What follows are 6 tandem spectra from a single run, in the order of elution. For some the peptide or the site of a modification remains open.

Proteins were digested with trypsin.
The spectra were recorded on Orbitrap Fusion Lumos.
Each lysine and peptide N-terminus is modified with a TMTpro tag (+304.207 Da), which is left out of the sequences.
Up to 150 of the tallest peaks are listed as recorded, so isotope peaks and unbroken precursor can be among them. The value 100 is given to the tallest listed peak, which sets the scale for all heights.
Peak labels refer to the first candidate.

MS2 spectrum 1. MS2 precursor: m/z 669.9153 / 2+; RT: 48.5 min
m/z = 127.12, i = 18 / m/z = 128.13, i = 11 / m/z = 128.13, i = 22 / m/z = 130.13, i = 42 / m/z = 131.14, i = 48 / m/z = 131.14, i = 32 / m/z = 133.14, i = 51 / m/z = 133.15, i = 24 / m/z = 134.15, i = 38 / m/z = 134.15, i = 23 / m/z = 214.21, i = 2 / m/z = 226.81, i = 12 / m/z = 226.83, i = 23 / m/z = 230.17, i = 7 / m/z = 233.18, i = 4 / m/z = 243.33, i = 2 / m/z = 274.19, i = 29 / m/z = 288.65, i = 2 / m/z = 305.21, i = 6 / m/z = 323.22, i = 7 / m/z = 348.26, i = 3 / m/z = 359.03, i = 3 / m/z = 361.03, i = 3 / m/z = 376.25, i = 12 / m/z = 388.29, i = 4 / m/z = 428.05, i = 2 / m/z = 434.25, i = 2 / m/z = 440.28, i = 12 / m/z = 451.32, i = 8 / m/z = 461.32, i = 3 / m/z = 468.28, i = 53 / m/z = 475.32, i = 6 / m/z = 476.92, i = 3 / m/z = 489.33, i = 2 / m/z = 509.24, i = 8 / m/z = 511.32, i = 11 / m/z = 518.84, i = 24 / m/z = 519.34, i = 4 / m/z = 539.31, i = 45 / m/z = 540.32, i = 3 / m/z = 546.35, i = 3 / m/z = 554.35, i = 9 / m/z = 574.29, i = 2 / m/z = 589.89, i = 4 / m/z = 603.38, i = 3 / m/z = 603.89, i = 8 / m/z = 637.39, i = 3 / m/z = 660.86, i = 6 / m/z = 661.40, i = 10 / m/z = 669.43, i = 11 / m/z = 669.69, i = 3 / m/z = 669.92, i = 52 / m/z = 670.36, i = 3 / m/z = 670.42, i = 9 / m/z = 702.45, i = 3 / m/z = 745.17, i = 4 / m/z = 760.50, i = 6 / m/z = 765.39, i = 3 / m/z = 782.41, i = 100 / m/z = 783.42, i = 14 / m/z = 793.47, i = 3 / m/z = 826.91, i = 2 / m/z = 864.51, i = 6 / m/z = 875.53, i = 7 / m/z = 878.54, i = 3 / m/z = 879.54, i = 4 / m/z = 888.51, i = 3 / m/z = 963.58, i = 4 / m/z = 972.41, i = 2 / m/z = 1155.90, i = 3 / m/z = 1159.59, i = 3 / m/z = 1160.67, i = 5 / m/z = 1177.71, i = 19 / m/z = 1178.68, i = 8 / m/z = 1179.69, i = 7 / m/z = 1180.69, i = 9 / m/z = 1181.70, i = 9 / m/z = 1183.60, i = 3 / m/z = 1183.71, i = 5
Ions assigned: 127.12 [tag reporter] | 128.13 [tag reporter] | 128.13 [tag reporter] | 130.13 [tag reporter] | 131.14 [tag reporter] | 131.14 [tag reporter] | 133.14 [tag reporter] | 133.15 [tag reporter] | 134.15 [tag reporter] | 134.15 [tag reporter] | 305.21 [tag ion] | 348.26 [a1] | 376.25 [b1] | 451.32 [y1] | 475.32 [b2] | 546.35 [b3] | 603.38 [b4] | 637.39 [y3] | 661.40 [parent-NH3(2+)] | 669.92 [parent(2+)] | 670.42 [parent(2+) isotope] | 702.45 [b5] | 793.47 [y5] | 864.51 [y6] | 888.51 [b7] | 963.58 [y7]
Putative peptide: AVAGVAN[+0.9840]K
P(correct): 70%
Runners-up: nothing close

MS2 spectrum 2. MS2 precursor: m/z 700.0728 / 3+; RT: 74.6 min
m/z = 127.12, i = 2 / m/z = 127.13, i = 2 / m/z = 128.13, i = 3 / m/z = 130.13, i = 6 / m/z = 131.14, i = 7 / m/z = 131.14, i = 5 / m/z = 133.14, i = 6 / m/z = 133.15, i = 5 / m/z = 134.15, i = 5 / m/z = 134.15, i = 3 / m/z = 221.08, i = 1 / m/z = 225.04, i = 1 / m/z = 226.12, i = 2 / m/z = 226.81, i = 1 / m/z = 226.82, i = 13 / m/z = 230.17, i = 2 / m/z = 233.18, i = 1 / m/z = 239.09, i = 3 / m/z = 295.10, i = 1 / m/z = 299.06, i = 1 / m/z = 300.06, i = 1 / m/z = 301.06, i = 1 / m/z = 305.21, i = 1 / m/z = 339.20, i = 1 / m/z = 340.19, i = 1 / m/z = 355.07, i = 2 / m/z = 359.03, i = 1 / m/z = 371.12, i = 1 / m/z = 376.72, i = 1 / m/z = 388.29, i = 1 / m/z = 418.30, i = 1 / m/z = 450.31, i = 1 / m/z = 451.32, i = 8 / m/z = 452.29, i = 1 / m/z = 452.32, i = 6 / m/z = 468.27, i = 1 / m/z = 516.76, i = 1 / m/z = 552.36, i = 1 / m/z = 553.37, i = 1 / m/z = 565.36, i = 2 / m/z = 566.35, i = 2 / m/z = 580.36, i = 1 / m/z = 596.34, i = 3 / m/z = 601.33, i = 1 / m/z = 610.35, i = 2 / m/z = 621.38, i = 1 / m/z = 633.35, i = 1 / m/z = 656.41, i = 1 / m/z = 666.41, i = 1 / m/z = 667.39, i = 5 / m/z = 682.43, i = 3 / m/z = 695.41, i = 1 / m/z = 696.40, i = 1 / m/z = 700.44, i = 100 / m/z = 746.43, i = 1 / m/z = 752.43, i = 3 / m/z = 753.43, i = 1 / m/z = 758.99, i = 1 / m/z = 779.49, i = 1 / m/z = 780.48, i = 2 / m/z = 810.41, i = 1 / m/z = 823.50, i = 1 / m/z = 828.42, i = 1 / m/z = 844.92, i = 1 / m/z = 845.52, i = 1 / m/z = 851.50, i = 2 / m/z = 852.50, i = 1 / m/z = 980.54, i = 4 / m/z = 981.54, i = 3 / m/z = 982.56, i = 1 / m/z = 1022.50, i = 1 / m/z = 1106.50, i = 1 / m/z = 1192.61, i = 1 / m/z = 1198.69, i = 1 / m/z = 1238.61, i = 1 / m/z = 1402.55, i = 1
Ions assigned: 127.12 [tag reporter] | 127.13 [tag reporter] | 128.13 [tag reporter] | 130.13 [tag reporter] | 131.14 [tag reporter] | 131.14 [tag reporter] | 133.14 [tag reporter] | 133.15 [tag reporter] | 134.15 [tag reporter] | 134.15 [tag reporter] | 305.21 [tag ion] | 339.20 [int(PQL)] | 451.32 [y1] | 452.29 [int(PQLL)] | 468.27 [b1] | 566.35 [y2] | 596.34 [b2] | 667.39 [y3] | 695.41 [b3] | 752.43 [b4] | 753.43 [b4 isotope] | 780.48 [y4] | 823.50 [a5] | 851.50 [b5] | 852.50 [b5 isotope] | 980.54 [b6] | 981.54 [b6 isotope]
Putative peptide: YQVGVEPQLLTN[+0.9840]K
P(correct): 98%
Runners-up: nothing close
Elemental formula: C83[13C]14H158N18[15N]4O28

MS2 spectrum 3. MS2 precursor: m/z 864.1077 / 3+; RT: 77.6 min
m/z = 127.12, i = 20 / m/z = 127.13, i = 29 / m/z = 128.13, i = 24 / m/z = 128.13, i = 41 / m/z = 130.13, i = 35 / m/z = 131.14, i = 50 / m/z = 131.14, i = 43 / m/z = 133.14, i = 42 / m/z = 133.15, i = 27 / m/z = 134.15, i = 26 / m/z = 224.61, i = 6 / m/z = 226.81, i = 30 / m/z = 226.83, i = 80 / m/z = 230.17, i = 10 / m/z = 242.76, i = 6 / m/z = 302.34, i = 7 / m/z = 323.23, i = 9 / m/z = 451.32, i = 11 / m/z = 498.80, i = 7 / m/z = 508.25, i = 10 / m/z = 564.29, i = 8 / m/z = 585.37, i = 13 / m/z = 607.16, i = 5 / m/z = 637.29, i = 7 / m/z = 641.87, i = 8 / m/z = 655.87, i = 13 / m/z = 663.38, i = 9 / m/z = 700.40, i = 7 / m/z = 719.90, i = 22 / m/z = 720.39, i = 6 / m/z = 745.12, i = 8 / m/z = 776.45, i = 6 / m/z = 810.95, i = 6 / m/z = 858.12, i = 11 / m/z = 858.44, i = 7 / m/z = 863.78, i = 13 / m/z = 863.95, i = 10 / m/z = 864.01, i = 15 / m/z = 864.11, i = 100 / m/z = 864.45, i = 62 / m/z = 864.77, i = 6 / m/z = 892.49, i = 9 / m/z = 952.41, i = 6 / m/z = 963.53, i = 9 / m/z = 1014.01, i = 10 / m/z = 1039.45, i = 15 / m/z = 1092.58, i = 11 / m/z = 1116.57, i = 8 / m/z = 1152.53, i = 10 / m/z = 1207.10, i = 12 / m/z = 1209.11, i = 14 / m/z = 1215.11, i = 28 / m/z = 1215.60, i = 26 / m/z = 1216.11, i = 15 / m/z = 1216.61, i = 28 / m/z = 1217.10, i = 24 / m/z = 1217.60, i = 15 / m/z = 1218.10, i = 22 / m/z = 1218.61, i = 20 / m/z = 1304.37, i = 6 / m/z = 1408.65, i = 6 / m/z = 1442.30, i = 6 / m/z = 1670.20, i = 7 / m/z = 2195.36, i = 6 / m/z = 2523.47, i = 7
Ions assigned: 127.12 [tag reporter] | 127.13 [tag reporter] | 128.13 [tag reporter] | 128.13 [tag reporter] | 130.13 [tag reporter] | 131.14 [tag reporter] | 131.14 [tag reporter] | 133.14 [tag reporter] | 133.15 [tag reporter] | 134.15 [tag reporter] | 498.80 [b4(2+)] | 508.25 [y4] | 564.29 [b3] | 637.29 [y5] | 655.87 [b6(2+)] | 719.90 [b7(2+)] | 776.45 [b8(2+)] | 810.95 [b9-H2O(2+)] | 864.11 [parent(3+)] | 864.45 [parent(3+) isotope] | 864.77 [parent(3+) 2nd isotope] | 952.41 [y7] | 1014.01 [y13(2+)] | 1039.45 [y8] | 1152.53 [y9] | 1408.65 [y11]
Putative peptide: GSDKWQQISWEEAFDR
P(correct): 99%
Runners-up: nothing close
Elemental formula: C104[13C]14H174N26[15N]4O35

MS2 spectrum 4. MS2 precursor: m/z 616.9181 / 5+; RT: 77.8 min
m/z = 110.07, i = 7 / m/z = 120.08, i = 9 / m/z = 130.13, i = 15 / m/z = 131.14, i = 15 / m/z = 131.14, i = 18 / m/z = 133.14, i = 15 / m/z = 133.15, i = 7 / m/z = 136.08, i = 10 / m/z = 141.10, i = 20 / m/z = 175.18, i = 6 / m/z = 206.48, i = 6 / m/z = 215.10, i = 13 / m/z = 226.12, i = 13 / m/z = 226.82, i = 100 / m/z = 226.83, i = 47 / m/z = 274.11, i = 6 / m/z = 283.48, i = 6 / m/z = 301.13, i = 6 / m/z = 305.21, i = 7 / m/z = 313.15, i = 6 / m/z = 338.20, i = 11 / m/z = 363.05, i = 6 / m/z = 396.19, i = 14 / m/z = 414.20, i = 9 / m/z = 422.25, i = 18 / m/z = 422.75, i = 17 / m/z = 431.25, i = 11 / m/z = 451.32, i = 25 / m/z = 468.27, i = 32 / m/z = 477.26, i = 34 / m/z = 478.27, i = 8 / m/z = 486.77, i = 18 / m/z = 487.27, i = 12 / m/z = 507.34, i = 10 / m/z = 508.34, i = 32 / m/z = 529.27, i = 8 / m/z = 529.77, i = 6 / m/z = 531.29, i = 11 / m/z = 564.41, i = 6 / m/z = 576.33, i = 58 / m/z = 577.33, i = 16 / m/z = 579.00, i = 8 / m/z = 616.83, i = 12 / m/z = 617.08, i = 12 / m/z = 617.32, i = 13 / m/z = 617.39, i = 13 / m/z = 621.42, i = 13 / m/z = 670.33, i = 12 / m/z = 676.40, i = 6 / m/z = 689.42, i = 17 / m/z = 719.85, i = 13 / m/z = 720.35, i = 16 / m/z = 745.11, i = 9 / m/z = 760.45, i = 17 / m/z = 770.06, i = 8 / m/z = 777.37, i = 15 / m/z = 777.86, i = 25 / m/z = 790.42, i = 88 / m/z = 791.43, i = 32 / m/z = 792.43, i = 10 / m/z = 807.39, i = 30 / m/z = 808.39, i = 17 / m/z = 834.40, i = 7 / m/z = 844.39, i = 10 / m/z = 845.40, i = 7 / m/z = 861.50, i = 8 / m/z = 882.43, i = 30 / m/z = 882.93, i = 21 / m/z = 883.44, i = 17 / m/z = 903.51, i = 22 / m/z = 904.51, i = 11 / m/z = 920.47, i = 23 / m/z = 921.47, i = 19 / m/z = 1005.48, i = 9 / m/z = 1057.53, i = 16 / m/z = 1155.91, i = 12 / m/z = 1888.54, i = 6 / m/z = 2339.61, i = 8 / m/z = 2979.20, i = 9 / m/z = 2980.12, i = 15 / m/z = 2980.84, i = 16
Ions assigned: 110.07 [immonium H] | 120.08 [immonium F] | 130.13 [tag reporter] | 131.14 [tag reporter] | 131.14 [tag reporter] | 133.14 [tag reporter] | 133.15 [tag reporter] | 136.08 [immonium Y] | 226.12 [int(PAG)] | 305.21 [tag ion] | 313.15 [int(PAGS)] | 414.20 [int(PAGST)] | 468.27 [y4] | 477.26 [b2] | 478.27 [b2 isotope] | 529.27 [y9(2+)] | 529.77 [y9(2+) isotope] | 576.33 [b3] | 577.33 [b3 isotope] | 670.33 [y6] | 719.85 [y12(2+)] | 720.35 [y12(2+) isotope] | 777.37 [y13(2+)] | 777.86 [y13(2+) isotope] | 790.42 [b5] | 791.43 [b5 isotope] | 792.43 [b5 2nd isotope] | 807.39 [y7] | 808.39 [y7 isotope] | 882.43 [y15(2+)] | 882.93 [y15(2+) isotope] | 883.44 [y15(2+) 2nd isotope] | 903.51 [b6] | 904.51 [b6 isotope] | 920.47 [y8] | 921.47 [y8 isotope] | 1057.53 [y9]
Putative peptide: GDVVDLPAGSTPLDFAYHIHSDVGHR with an M+1 precursor
P(correct): 90%
Runners-up: nothing close
Elemental formula: C131[13C]7H208N36[15N]2O42

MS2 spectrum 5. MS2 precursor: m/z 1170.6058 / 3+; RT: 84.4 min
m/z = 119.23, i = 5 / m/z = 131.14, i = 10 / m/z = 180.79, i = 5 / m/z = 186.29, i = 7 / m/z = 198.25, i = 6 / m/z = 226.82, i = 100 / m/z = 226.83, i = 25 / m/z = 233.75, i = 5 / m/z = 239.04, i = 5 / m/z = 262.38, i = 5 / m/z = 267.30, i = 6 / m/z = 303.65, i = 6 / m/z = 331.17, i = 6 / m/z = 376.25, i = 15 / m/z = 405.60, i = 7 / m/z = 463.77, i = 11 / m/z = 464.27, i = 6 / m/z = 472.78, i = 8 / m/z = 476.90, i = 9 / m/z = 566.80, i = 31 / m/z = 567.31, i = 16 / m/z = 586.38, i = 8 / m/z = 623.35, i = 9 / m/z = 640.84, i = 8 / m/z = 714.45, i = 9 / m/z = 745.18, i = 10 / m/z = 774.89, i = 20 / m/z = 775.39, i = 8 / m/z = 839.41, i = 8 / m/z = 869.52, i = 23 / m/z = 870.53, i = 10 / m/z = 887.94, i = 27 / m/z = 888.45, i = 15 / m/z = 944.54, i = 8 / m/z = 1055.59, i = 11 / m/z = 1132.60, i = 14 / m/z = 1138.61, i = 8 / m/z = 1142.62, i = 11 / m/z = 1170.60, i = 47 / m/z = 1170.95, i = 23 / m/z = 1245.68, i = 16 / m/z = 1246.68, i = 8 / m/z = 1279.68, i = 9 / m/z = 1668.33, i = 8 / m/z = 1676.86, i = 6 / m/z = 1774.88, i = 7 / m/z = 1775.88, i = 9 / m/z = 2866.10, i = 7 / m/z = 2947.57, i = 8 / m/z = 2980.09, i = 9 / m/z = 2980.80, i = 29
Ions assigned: 131.14 [tag reporter] | 376.25 [b1] | 586.38 [b3] | 714.45 [b5] | 774.89 [y16(2+)] | 775.39 [y16(2+) isotope] | 839.41 [y17(2+)] | 869.52 [y9] | 870.53 [y9 isotope] | 887.94 [y18(2+)] | 888.45 [y18(2+) isotope] | 944.54 [b7] | 1055.59 [y11] | 1132.60 [b9] | 1142.62 [y12] | 1245.68 [b10] | 1246.68 [b10 isotope] | 1279.68 [y13] | 1774.88 [y18] | 1775.88 [y18 isotope]
Putative peptide: APLGATEMGLIYVNPEGPDHSGEPLSAAAAIR with an M+1 precursor
P(correct): 85%
Runners-up: APLGATEMGLIYVN[+0.9840]PEGPDHSGEPLSAAAAIR (prob. 5%)
Deamidation and a 13C precursor both add about 1 Da.
Elemental formula: C148[13C]7H247N39[15N]2O49S

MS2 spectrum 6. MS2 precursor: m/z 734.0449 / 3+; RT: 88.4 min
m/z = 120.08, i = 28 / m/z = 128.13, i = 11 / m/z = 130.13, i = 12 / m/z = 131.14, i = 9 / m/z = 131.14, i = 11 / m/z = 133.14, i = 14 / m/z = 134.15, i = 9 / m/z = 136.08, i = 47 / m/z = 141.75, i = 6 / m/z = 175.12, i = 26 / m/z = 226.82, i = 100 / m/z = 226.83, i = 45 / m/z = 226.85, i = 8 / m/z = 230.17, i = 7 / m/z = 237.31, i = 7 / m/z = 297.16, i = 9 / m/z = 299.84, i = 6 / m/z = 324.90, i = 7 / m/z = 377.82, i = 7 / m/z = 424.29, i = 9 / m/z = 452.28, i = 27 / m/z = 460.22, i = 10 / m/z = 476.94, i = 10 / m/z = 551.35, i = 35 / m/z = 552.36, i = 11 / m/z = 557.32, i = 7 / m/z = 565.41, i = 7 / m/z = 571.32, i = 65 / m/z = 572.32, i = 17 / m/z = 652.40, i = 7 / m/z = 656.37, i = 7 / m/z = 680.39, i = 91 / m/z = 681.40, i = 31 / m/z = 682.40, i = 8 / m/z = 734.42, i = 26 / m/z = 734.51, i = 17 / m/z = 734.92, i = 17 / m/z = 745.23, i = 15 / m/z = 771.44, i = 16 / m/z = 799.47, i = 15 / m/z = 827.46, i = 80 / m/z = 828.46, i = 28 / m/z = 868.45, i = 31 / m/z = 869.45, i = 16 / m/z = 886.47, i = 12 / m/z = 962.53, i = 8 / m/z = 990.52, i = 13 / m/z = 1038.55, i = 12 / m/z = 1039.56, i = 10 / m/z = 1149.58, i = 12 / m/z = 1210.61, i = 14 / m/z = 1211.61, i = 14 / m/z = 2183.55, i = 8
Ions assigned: 120.08 [immonium F] | 128.13 [tag reporter] | 130.13 [tag reporter] | 131.14 [tag reporter] | 131.14 [tag reporter] | 133.14 [tag reporter] | 134.15 [tag reporter] | 136.08 [immonium Y] | 175.12 [y1] | 424.29 [a1] | 452.28 [b1] | 551.35 [b2] | 552.36 [b2 isotope] | 571.32 [y5] | 572.32 [y5 isotope] | 652.40 [a3] | 680.39 [b3] | 681.40 [b3 isotope] | 682.40 [b3 2nd isotope] | 771.44 [y7] | 799.47 [a4] | 827.46 [b4] | 828.46 [b4 isotope] | 868.45 [y8] | 869.45 [y8 isotope] | 962.53 [a5] | 990.52 [b5] | 1038.55 [y10] | 1039.56 [y10 isotope] | 1210.61 [y12] | 1211.61 [y12 isotope]
Putative peptide: FVEFYGDGLD[-18.0106]SLPLADR
P(correct): 65%
Runners-up: FVEFYGD[-18.0106]GLDSLPLADR (prob. 20%)
Positional isomers that this scan does not fully resolve.